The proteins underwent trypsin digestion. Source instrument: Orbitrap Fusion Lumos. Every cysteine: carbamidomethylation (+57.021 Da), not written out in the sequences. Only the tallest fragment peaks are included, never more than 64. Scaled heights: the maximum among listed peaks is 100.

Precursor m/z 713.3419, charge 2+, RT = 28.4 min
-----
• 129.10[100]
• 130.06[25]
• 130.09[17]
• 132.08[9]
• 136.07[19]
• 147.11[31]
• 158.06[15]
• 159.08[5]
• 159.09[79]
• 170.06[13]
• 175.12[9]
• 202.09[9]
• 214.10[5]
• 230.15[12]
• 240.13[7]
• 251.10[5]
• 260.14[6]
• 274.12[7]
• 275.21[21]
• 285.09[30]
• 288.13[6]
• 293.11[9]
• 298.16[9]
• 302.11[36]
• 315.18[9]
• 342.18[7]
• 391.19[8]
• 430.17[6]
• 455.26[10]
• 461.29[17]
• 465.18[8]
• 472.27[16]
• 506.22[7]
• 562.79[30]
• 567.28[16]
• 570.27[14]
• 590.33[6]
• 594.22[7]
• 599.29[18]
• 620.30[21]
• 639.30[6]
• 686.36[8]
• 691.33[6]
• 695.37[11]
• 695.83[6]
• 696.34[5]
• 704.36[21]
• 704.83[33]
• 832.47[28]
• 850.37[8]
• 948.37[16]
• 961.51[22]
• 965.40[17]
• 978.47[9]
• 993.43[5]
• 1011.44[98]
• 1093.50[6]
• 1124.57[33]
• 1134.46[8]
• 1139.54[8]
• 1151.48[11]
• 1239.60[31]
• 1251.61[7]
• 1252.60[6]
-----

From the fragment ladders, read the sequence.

The precursor ion at m/z 713.3419 carries charge 2+, so its neutral mass is 1424.669 Da.

y series, read from the C-terminus, starting from water plus a proton (19.018):
y1 147.11: +128.09 = K
y2 275.21: +128.10 = K
y3 461.29: +186.08 = W
y4 590.33: +129.04 = E
y5 704.36: +114.03 = N
y6 832.47: +128.11 = K
y7 961.51: +129.04 = E
y8 1124.57: +163.06 = Y
y9 1239.60: +115.03 = D
Remaining mass between the last y ion and MH+: 186.08 = W

The b series goes from the N-terminus, and its starting value is a proton (1.007):
b2 302.11: +301.10 = a gap that fits D + W (order open)
b3 465.18: +163.07 = Y
b4 594.22: +129.04 = E
b 965.40: +371.18 = a gap (residues unknown)
b 1151.48: +186.08 = W
Spacing between the final b ion and MH+ minus water: 256.19 = maybe K + K

Match = WDYEKNEWKK, mass (calc.) = 1424.672 Da.

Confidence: 0.99
Identified fragments:
129.10 y1-18
130.09 y1-17
136.07 Y immonium
147.11 y1
159.09 W immonium
274.12 a2
275.21 y2
293.11 internal YE
302.11 b2
315.18 internal WK
430.17 internal NEW
461.29 y3
465.18 b3
562.79 y8^2+
590.33 y4
594.22 b4
620.30 y9^2+
686.36 y5-18
704.36 y5
704.83 parent-17^2+
832.47 y6
948.37 b7-17
961.51 y7
965.40 b7
1124.57 y8
1134.46 b8-17
1151.48 b8
1239.60 y9